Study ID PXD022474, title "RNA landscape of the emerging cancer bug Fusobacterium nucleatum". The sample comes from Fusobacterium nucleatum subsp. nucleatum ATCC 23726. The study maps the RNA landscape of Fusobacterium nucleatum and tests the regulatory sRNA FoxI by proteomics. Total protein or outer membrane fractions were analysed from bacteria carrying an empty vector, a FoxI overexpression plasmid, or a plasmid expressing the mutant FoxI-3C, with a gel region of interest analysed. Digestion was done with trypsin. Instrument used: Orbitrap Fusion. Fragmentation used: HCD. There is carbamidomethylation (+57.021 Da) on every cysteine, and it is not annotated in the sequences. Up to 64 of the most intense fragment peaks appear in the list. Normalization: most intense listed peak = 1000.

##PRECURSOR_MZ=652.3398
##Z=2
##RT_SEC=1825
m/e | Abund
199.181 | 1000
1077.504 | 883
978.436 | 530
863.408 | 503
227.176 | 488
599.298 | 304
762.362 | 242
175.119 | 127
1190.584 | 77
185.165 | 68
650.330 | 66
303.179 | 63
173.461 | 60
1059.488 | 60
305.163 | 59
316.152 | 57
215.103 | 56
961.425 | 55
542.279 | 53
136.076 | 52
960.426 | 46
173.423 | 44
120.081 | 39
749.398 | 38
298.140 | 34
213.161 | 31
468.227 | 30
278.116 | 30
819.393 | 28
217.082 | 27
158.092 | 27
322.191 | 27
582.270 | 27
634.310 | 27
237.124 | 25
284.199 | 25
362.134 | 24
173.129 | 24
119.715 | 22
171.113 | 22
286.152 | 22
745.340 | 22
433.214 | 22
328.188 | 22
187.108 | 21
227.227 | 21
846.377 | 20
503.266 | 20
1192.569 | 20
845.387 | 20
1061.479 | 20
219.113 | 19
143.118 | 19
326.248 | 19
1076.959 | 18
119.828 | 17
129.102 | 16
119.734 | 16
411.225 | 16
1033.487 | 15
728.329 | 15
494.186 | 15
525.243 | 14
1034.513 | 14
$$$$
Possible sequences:
1. IIVDTYGGYFR	0.99
Modified residues: none | Matched intensity: 86% | Bond coverage: 9 of 10 | Protein match: S-adenosylmethionine synthase (metK, D5RBZ2) | Order not shown by the fragments: G8-Y9
Assigned peaks:
y1 175.119
y2 322.191
y4 542.279
y5 599.298
y6 762.362
y7 863.408
y8 978.436
y9 1077.504
y10 1190.584
b2 227.176
b3 326.248
y1-NH3 158.092
y2-NH3 305.163
y3-NH3 468.227
y4-NH3 525.243
y5-NH3 582.270
y6-NH3 745.340
y7-NH3 846.377
y8-H2O 960.426
y9-H2O 1059.488
a2 199.181
IV-CO internal 185.165
VD-CO internal 187.108
IV internal 213.161
VD internal 215.103
DT internal 217.082
YGG internal 278.116
VDT-H2O internal 298.140
VDT internal 316.152
IVD internal 328.188
Imm-F 120.081
Imm-Y 136.076
y8-H2O isotope 961.425